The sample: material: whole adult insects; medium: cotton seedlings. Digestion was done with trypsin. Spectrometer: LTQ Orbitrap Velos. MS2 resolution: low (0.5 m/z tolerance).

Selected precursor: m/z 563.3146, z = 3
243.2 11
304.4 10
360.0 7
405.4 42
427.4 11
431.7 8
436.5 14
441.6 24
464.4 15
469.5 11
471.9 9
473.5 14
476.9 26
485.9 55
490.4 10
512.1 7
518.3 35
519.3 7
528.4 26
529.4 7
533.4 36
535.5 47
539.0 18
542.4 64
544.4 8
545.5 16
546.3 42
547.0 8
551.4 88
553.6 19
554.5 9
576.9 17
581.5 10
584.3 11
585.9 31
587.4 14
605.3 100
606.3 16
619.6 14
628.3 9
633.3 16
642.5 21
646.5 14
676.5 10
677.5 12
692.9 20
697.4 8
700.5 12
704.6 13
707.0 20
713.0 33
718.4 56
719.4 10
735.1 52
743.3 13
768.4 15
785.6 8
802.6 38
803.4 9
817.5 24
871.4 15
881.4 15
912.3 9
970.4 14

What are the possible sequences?
EKADLSVQVLSLTER, 0.99

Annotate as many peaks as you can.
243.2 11 unknown
304.4 10 unknown
360.0 7 y6^2+
405.4 42 unknown
427.4 11 unknown
431.7 8 unknown
436.5 14 b8^2+
441.6 24 unknown
464.4 15 unknown
469.5 11 unknown
471.9 9 unknown
473.5 14 y8^2+
476.9 26 b9-H2O^2+
485.9 55 b9^2+
490.4 10 unknown
512.1 7 unknown
518.3 35 y4
519.3 7 y4 M+1
528.4 26 unknown
529.4 7 unknown
533.4 36 b10-H2O^2+
535.5 47 unknown
539.0 18 unknown
542.4 64 b10^2+
544.4 8 unknown
545.5 16 unknown
546.3 42 unknown
547.0 8 unknown
551.4 88 unknown
553.6 19 unknown
554.5 9 unknown
576.9 17 b11-H2O^2+
581.5 10 unknown
584.3 11 unknown
585.9 31 b11^2+
587.4 14 unknown
605.3 100 y5
606.3 16 y5 M+1
619.6 14 unknown
628.3 9 unknown
633.3 16 unknown
642.5 21 b12^2+
646.5 14 unknown
676.5 10 unknown
677.5 12 unknown
692.9 20 b13^2+
697.4 8 unknown
700.5 12 unknown
704.6 13 unknown
707.0 20 unknown
713.0 33 unknown
718.4 56 y6
719.4 10 y6 M+1
735.1 52 unknown
743.3 13 b7
768.4 15 unknown
785.6 8 unknown
802.6 38 unknown
803.4 9 unknown
817.5 24 y7
871.4 15 b8
881.4 15 unknown
912.3 9 unknown
970.4 14 unknown

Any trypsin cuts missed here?
The chain stayed uncut after K2, which makes 1.